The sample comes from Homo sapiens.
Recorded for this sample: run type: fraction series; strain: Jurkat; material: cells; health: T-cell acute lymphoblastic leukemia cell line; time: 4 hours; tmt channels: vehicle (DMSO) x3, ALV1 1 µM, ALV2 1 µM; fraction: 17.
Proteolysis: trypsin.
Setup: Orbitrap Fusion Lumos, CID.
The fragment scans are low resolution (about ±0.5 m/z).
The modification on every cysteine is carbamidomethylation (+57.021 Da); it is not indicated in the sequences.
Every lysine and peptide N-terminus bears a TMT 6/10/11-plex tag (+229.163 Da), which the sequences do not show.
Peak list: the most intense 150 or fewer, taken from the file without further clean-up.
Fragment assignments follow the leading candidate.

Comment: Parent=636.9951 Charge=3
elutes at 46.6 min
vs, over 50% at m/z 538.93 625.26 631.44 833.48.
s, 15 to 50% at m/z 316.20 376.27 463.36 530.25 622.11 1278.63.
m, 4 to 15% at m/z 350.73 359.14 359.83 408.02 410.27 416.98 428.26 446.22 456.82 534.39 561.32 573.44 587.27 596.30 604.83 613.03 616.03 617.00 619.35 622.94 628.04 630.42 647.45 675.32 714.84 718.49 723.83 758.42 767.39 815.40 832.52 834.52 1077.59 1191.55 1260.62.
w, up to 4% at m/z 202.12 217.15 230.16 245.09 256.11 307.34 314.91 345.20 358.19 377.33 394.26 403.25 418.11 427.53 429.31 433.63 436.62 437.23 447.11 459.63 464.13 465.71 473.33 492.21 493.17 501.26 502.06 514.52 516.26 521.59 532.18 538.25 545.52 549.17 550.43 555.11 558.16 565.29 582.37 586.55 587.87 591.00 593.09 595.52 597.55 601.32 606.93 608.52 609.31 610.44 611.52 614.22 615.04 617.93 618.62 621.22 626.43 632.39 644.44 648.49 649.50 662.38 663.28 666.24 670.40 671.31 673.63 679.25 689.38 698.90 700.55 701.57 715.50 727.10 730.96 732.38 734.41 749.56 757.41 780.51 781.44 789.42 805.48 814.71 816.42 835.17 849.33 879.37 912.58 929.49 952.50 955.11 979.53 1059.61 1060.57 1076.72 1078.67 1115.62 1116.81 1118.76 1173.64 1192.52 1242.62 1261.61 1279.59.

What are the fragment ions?
y1 376.27
y2 463.36
y3 534.39
y4 631.44
y4++ 316.20
y5 718.49
y5++ 359.83
y6 832.52
y6++ 416.98
y8 1076.72
y8++ 538.93
b2 446.22
b3 561.32
b4 675.32
b6 833.48
b8 1077.59
b9 1191.55
b9++ 596.30
b10 1278.63
b13++ 767.39
y5-H2O 700.55
b2-H2O 428.26
b6-H2O 815.40
b8-H2O++ 530.25
b9-H2O++ 587.27
b10-H2O 1260.62
y1 isotope 377.33
b2-H2O isotope 429.31
b2 isotope 447.11
y4 isotope 632.39
b6 isotope 834.52
b8 isotope 1078.67
b9 isotope 1192.52
b10-H2O isotope 1261.61
b10 isotope 1279.59

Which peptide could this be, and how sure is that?
- DTDNGTPFNSPASK - confident

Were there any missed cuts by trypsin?
It has none.

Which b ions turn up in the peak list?
b2, b3, b4, b6, b8, b9, b10 and b13.

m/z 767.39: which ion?
The signal at m/z 767.39 corresponds to b13++, namely the first 13 residues (DTDNGTPFNSPAS), charge 2+.

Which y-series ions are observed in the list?
y1, y2, y3, y4, y5, y6 and y8.